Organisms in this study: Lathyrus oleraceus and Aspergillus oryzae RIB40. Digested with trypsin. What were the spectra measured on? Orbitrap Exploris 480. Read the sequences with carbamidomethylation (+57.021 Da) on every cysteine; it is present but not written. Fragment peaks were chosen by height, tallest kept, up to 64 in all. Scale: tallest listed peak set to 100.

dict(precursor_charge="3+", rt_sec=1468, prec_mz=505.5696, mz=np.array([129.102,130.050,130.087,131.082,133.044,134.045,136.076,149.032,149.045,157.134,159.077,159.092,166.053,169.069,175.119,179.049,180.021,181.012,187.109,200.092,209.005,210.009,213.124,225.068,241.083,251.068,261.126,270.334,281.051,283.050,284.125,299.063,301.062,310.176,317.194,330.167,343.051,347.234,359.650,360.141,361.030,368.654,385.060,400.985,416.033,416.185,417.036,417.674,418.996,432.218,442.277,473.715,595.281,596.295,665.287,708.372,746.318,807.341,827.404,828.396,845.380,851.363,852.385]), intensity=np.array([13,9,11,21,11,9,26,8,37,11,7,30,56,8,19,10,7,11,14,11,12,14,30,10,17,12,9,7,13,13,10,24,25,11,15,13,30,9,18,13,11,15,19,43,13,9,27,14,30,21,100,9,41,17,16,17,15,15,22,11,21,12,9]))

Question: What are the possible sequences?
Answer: PADHNNSAIYDAAR
Confidence: confident

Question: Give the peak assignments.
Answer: 595.281 y5; 136.076 imm Y; 432.218 y4; 175.119 y1; 359.650 b7-H2O^2; 708.372 y6; 807.341 b8; 317.194 y3; 368.654 b7^2; 360.141 b7-NH3^2; 284.125 b3

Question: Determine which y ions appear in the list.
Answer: y1, y3, y4, y5 and y6.